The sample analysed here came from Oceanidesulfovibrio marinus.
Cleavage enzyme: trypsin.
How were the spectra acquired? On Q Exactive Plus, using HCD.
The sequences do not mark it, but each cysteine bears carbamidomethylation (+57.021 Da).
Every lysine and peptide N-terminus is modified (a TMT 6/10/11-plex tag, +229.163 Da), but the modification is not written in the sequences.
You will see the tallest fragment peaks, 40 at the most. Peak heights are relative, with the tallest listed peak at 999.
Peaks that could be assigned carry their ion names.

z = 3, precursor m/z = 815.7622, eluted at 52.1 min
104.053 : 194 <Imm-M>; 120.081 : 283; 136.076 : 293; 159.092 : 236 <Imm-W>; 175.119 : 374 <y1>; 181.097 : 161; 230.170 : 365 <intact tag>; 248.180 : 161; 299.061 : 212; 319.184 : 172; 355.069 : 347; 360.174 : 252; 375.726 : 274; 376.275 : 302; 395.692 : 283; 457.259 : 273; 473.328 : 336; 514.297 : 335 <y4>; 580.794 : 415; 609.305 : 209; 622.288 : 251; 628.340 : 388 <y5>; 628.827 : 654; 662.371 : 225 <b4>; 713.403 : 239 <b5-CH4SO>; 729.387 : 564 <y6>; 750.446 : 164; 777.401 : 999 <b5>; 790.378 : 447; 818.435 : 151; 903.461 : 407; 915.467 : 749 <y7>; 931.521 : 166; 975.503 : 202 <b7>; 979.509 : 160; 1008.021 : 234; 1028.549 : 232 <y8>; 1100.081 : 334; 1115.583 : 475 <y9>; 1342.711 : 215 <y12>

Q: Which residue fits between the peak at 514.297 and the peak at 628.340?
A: Observed difference: 114.043. Matching residue: asparagine (N). Residue mass: 114.043.

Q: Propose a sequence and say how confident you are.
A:
  IM[Oxidation]TADPTQGGLSLWTNPLER - very high, 99%

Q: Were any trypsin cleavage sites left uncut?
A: None present.